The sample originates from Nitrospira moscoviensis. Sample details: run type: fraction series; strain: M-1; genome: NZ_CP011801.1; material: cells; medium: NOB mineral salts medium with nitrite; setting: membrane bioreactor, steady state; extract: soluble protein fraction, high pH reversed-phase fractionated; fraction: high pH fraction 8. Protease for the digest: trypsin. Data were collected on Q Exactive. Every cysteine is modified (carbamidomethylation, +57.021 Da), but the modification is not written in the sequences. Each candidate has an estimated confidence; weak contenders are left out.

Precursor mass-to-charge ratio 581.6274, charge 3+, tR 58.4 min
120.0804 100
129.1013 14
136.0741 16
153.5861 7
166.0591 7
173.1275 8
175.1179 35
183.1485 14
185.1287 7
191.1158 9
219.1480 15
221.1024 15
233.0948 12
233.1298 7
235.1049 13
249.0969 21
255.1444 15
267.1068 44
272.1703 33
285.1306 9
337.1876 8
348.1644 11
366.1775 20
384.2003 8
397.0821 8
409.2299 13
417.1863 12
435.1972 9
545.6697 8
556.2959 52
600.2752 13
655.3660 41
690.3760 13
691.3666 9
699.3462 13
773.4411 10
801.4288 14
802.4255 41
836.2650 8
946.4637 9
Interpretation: EHVSFVNQFVFHPR
Match confidence: 0.99
PTMs: none | Mass error: -4.9 ppm | Matched intensity: 68% | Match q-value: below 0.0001 | Protein match: BNR repeat protein (NITMOv2_0429, A0A0K2G7F3) | Precursor neutral mass: 1741.860 Da | Residues whose order the peaks leave open: E1-H2, S4-F5, N7-Q8
Labelled peaks:
120.0804 100 Imm-F
129.1013 14 ?
136.0741 16 ?
153.5861 7 ?
166.0591 7 ?
173.1275 8 ?
175.1179 35 y1
183.1485 14 ?
185.1287 7 ?
191.1158 9 ?
219.1480 15 ?
221.1024 15 ?
233.0948 12 ?
233.1298 7 ?
235.1049 13 internal SF
249.0969 21 b2-18
255.1444 15 y2-17
267.1068 44 b2
272.1703 33 y2
285.1306 9 internal FH
337.1876 8 ?
348.1644 11 b3-18
366.1775 20 b3
384.2003 8 internal VFH
397.0821 8 ?
409.2299 13 y3
417.1863 12 ?
435.1972 9 b4-18
545.6697 8 ?
556.2959 52 y4
600.2752 13 b5
655.3660 41 y5
690.3760 13 ?
691.3666 9 ?
699.3462 13 b6
773.4411 10 ?
801.4288 14 ?
802.4255 41 y6
836.2650 8 ?
946.4637 9 ?